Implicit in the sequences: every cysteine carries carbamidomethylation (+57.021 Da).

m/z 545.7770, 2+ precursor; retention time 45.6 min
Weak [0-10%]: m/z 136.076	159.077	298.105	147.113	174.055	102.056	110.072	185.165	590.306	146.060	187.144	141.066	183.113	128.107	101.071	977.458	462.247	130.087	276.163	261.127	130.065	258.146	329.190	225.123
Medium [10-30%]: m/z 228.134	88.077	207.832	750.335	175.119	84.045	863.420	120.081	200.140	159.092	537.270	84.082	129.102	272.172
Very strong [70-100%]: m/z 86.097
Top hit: INLCQWTR (99%)
Formula: C47H75N15O13S
Monoisotopic mass: 1089.5389 Da
Intensity explained: 53%
Backbone bonds with an ion: 6 of 7
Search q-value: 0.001
Source protein: PIH1 domain-containing protein 2 (PIH1D2, Q8WWB5)
Position in protein: 68-75
Species: Homo sapiens
Order not shown by the fragments: W6-T7
Labelled peaks:
| m/z | ion |
|---|---|
| 84.045 | immonium Q-17 |
| 86.097 | immonium L/I |
| 101.071 | immonium Q |
| 159.092 | immonium W |
| 175.119 | y1 |
| 200.140 | a2 |
| 228.134 | b2 |
| 462.247 | y3 |
| 590.306 | y4 |
| 750.335 | y5 |
| 863.420 | y6 |
| 977.458 | y7 |

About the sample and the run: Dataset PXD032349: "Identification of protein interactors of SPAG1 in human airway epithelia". The sample under study is from Homo sapiens. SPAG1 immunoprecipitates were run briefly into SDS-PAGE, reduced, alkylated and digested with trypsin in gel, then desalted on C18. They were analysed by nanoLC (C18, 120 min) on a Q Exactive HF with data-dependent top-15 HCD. Proteolysis: trypsin. Spectra were acquired by HCD fragmentation; the instrument was Q Exactive HF.